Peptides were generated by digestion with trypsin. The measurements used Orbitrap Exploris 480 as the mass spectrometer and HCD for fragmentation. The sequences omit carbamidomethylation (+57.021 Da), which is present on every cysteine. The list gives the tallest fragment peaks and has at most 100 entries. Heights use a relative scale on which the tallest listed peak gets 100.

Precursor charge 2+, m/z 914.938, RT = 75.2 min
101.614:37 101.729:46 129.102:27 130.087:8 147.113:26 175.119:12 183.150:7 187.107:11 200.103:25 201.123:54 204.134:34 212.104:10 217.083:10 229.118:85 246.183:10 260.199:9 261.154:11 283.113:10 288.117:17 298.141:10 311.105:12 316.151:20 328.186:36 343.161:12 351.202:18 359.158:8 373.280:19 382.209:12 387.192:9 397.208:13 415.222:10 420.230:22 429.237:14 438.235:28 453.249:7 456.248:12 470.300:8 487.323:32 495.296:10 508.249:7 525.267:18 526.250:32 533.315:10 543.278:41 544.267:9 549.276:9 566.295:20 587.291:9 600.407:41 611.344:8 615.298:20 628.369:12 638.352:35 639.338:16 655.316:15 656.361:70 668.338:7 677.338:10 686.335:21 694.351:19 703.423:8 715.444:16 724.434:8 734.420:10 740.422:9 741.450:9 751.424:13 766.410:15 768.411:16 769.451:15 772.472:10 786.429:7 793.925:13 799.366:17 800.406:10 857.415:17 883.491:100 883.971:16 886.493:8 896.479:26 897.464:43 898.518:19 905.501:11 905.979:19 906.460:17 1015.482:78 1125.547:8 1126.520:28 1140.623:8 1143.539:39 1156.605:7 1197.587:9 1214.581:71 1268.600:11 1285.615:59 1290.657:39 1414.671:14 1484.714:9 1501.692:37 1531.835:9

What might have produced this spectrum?
DIVSEAAQTGYQQSFGK, 0.99

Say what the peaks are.
129.102 -> y1-H2O, 130.087 -> y1-NH3, 147.113 -> y1, 187.107 -> y2-NH3, 200.103 -> int. AQ, 201.123 -> a2, 204.134 -> y2, 217.083 -> int. SE, 229.118 -> b2, 288.117 -> int. SEA, 298.141 -> int. VSE-H2O, 316.151 -> int. VSE, 328.186 -> b3, 351.202 -> y3, 359.158 -> int. SEAA, 397.208 -> b4-H2O, 415.222 -> b4, 429.237 -> int. IVSE, 438.235 -> y4, 508.249 -> y9²⁺, 526.250 -> b5-H2O, 566.295 -> y5, 615.298 -> b6, 686.335 -> b7, 694.351 -> y6, 857.415 -> y7, 1015.482 -> y9, 1126.520 -> y10-NH3, 1143.539 -> y10, 1214.581 -> y11, 1268.600 -> y12-NH3, 1285.615 -> y12, 1414.671 -> y13, 1501.692 -> y14